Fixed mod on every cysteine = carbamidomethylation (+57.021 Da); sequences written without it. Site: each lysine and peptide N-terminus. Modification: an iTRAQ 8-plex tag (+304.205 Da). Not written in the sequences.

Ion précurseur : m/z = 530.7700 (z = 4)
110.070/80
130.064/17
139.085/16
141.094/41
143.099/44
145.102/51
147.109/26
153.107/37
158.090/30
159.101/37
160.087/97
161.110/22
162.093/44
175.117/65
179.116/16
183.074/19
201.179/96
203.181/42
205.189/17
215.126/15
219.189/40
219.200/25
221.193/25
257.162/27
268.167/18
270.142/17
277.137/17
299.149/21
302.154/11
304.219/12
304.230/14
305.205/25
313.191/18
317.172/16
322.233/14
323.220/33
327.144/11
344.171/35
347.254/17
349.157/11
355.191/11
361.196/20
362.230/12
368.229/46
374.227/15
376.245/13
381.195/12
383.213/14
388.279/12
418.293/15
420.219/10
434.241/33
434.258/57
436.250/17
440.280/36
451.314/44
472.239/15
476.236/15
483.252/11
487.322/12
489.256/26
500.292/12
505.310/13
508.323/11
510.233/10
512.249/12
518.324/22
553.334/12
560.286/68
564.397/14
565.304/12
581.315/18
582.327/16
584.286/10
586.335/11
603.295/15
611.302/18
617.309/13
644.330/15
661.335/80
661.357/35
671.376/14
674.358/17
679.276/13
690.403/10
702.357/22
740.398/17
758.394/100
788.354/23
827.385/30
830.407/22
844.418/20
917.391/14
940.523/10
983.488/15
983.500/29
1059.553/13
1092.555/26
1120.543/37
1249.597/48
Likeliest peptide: EFMDRHEIPTAQWR
Posterior probability: 0.99
Formula: C87[13C]7H142N27[15N]O26S; Precursor error: -3.2 ppm; Bond coverage: 12 of 13; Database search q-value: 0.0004; Protein match: Trifunctional purine biosynthetic protein adenosine-3 (Gart, Q64737); Protein positions: 112-125; Protein's organism: Mus musculus; Residues the ladder does not order: M3-D4
Peak assignments: {"y6": 758.394, "imm. H": 110.070, "y5": 661.335, "y4": 560.286, "y1": 175.117, "b1": 434.258, "b7": 1249.597, "b6": 1120.543, "y2-17": 344.171, "b4": 827.385, "y1-17": 158.090, "y8-17": 983.500, "a6": 1092.555, "y3": 489.256, "y2": 361.196, "b2": 581.315, "int. PTA": 270.142, "y7^2+": 436.250, "y6-18": 740.398, "y3-17": 472.239, "b5": 983.488, "a2": 553.334, "b5-18^2+": 483.252}

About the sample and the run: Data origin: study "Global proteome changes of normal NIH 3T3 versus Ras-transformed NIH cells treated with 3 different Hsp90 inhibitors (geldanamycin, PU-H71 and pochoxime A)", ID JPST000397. This sample is of Mus musculus origin. Conditions of this sample: material: cultured fibroblast cells; time: 24 h treatment; medium: DMEM with 10% fetal bovine serum; mixed in run: normal NIH-3T3 and Ras-transformed NIH-3T3 cells treated with vehicle (DMSO), geldanamycin, PU-H71 or pochoxime A. Cleavage enzyme: trypsin. Mass spectrometer used: TripleTOF 5600.